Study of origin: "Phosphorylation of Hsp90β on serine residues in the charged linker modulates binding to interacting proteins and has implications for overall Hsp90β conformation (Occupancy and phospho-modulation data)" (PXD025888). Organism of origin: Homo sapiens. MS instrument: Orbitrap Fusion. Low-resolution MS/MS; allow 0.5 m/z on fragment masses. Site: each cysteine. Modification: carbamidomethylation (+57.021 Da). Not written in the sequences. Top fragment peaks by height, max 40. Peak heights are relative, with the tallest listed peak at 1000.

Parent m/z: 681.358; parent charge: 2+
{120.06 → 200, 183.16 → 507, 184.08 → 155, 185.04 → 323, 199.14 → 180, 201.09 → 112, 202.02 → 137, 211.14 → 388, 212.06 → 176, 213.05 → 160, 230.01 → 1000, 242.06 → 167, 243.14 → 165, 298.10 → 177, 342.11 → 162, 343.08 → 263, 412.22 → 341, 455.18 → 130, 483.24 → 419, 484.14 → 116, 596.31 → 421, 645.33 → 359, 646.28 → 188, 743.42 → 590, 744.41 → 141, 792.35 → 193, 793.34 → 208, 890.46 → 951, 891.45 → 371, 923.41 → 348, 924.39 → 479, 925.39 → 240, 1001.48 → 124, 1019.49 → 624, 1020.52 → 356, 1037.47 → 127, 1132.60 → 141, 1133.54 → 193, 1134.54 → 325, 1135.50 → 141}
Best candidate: DNLEFFLAGIGR[Label:13C(6)15N(4)]
Confidence in the match: 99%
Chemical formula: C56[13C]6H94N12[15N]4O18 | Backbone bonds with an ion: 9 of 11 | Protein match: Fatty acid synthase (FASN, P49327) | Residues: 791-802 | Species: Homo sapiens | Neutral mass: 1360.701 Da | Order taken from the database: D1-N2, G9-I10
Fragment annotation: b2+ 230.01, y8+ 890.46, y9+ 1019.49, y7+ 743.42, y6+ 596.31, y5+ 483.24, y8+ iso1 891.45, y9+ iso1 1020.52, y4+ 412.22, y1+ 185.04, b3+ 343.08, imm(F) 120.06, y2+ 242.06, y10+ 1132.60, y7+ iso1 744.41, a2+ 202.02, b4-NH3+ 455.18, y9-H2O+ 1001.48, y5+ iso1 484.14